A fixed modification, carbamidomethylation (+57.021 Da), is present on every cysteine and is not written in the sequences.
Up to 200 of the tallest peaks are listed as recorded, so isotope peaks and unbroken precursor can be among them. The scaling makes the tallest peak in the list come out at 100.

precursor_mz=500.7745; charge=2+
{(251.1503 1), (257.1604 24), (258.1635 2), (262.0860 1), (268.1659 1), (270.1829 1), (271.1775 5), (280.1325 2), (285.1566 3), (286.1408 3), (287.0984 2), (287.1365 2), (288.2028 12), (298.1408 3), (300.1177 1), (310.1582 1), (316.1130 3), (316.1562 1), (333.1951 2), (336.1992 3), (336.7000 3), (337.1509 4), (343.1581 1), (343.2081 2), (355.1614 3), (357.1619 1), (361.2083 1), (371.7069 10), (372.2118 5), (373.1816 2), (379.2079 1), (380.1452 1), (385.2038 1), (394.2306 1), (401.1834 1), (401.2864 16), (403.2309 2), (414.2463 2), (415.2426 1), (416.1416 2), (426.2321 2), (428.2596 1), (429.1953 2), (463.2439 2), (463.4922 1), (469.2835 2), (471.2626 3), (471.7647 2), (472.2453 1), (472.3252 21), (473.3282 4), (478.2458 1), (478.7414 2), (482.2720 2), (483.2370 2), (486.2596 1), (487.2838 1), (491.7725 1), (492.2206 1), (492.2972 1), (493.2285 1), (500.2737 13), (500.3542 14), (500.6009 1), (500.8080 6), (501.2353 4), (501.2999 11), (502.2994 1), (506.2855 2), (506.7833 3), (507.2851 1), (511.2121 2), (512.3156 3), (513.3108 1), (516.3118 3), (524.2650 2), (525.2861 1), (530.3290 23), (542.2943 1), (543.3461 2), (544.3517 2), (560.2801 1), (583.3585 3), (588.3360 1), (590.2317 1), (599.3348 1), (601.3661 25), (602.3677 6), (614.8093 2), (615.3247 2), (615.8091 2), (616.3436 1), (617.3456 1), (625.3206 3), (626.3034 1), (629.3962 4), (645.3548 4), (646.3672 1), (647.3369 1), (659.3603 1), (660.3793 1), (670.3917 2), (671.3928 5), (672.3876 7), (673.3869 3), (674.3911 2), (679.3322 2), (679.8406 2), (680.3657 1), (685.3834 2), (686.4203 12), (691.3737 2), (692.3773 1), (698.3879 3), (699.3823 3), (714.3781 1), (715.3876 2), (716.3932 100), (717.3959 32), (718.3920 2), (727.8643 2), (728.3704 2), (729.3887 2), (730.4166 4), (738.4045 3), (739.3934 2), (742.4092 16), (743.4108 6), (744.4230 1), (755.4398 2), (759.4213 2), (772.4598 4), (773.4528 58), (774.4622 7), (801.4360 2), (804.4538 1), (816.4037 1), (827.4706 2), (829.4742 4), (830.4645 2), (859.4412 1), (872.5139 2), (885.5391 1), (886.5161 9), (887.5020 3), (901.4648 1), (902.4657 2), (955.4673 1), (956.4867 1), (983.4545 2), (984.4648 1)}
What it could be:
1) GGGLDEALLR | low, 50%
2) GGGIDEALLR | low, 50%
Measured neutral mass: 999.534 Da
Fragment matches for the leading candidate: 288.2028: y2+; 401.2864: y3+; 472.3252: y4+; 601.3661: y5+; 716.3932: y6+; 829.4742: y7+; 415.2426: y7++; 285.1566: b4+; 271.1775: y2-NH3+; 583.3585: y5-H2O+; 698.3879: y6-H2O+; 511.2121: b6-H2O+; 257.1604: a4+; 491.7725: prec-H2O++; 286.1408: internal GLD; 316.1130: internal DEA; 343.1581: internal GGLD; 429.1953: internal LDEA; 258.1635: a4+ isotope; 473.3282: y4+ isotope; 602.3677: y5+ isotope; 717.3959: y6+ isotope

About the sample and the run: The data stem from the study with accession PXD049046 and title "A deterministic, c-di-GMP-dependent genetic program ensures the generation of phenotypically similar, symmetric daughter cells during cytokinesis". The specimen is from Myxococcus xanthus. Conditions of this sample: material: cells; treatment: biotin 100 µM and cephalexin 35 µg/ml; time: 4 h; medium: 1% CTT liquid medium; extract: streptavidin enrichment of biotinylated proteins, on-bead tryptic digest. The digestion used trypsin. Mass spectrometer Orbitrap Exploris 480, fragmentation HCD.